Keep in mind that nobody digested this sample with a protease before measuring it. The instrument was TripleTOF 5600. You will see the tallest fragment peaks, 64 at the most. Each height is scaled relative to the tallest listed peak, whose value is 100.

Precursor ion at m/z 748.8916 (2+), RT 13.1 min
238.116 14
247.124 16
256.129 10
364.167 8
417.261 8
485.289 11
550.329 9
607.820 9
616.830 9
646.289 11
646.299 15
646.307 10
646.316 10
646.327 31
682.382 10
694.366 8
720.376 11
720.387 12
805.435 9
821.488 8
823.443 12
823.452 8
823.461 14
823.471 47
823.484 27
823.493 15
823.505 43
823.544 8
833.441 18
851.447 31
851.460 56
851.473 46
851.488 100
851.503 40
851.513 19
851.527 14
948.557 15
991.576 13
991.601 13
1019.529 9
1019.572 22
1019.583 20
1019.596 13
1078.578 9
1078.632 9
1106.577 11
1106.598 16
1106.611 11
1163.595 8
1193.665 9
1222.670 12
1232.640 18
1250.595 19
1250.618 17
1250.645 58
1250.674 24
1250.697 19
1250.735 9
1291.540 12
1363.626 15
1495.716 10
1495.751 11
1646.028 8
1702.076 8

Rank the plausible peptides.
#1 RPPAQTSLPASSGLD - almost certain

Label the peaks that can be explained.
238.116 internal PAS-H2O, 247.124 y2+, 256.129 internal PAS, 550.329 b5+, 616.830 b13-H2O++, 646.307 y7+, 682.382 b14++, 720.376 b7-H2O+, 823.484 a8+, 833.441 b8-H2O+, 851.473 b8+, 948.557 b9+, 991.576 a10+, 1019.572 b10+, 1106.598 b11+, 1193.665 b12+, 1222.670 a13+, 1232.640 b13-H2O+, 1250.645 b13+

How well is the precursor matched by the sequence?
The error is +3.7 ppm relative to the theoretical m/z of 748.8888.